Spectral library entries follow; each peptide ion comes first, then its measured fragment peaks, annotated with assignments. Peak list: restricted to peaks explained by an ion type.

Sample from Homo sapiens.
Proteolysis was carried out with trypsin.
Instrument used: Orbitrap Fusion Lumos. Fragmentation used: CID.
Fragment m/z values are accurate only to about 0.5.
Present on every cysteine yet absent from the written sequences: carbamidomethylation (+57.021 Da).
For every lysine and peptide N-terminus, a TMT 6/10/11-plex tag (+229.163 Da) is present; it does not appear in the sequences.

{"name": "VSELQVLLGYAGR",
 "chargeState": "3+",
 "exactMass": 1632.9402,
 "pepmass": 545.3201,
 "mz": [527.27, 499.85, 523.26, 517.31, 528.22, 443.32, 584.89, 556.33, 701.92, 466.25, 636.32, 885.46, 666.49, 524.27, 329.22, 232.18, 749.42, 786.45, 303.16, 175.23, 998.51, 467.12],
 "intensity": [100, 88, 70, 45, 41, 38, 31, 27, 27, 15, 15, 14, 12, 7, 6, 5, 5, 4, 3, 3, 3, 3],
 "assignment": ["b3-H2O", "b7(2+)", "y5", "a3", "b3-H2O M+1", "b6(2+)", "b9(2+)", "b8(2+)", "b11(2+)", "y4", "y6", "b6", "b10(2+)", "y5 M+1", "b1", "y2", "y7", "b5", "y3", "y1", "b7", "y4 M+1"]}
Probability: 99%